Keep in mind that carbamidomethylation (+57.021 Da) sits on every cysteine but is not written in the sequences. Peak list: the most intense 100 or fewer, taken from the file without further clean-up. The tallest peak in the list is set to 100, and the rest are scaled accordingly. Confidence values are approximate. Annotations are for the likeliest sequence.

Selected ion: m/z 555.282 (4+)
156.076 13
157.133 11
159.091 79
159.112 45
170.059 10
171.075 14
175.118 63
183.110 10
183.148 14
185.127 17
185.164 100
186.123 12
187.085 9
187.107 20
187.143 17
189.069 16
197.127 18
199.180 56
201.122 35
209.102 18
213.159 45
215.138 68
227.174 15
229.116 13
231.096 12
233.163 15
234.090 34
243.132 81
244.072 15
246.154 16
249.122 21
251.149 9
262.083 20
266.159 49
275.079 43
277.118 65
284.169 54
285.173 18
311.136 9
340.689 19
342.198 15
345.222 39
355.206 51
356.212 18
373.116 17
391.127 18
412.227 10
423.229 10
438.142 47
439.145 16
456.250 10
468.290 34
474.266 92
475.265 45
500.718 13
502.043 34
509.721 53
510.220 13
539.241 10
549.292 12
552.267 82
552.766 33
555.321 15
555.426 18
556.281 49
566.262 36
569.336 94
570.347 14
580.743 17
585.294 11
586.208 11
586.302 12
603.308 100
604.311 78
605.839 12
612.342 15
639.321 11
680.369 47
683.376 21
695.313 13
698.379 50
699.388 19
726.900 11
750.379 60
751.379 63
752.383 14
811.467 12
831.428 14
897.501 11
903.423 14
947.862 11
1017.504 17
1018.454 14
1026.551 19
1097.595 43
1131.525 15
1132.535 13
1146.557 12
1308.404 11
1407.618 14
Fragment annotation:
569.336 y5
159.091 imm(W)
284.169 y2
509.721 b8^2
355.206 y3
698.379 y6
266.159 y2-H2O
680.369 y6-H2O
566.262 b9^2
234.090 a2
468.290 y4
262.083 b2
340.689 y6-H2O^2
699.388 y6 13C
285.173 y2 13C
356.212 y3 13C
391.127 b3
373.116 b3-H2O
1131.525 b9
244.072 b2-H2O
903.423 b7
1407.618 b11
500.718 b8-H2O^2
695.313 b11-H2O^2
510.220 b8^2 13C
1132.535 b9 13C
811.467 y7
423.229 int(TLAH)
Candidate peptides:
1. CTEWGLRDIFELETLAHK (confidence 0.99)
Theoretical neutral mass: 2217.0888 Da
Explained intensity: 29%
Bond coverage: 11 of 17
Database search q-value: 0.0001
Precursor neutral mass: 2217.099 Da

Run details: Source species: Trichoplax sp. H2. The sample: material: whole animals. The proteins were cleaved with trypsin. Instrument: Q Exactive (fragmentation by HCD).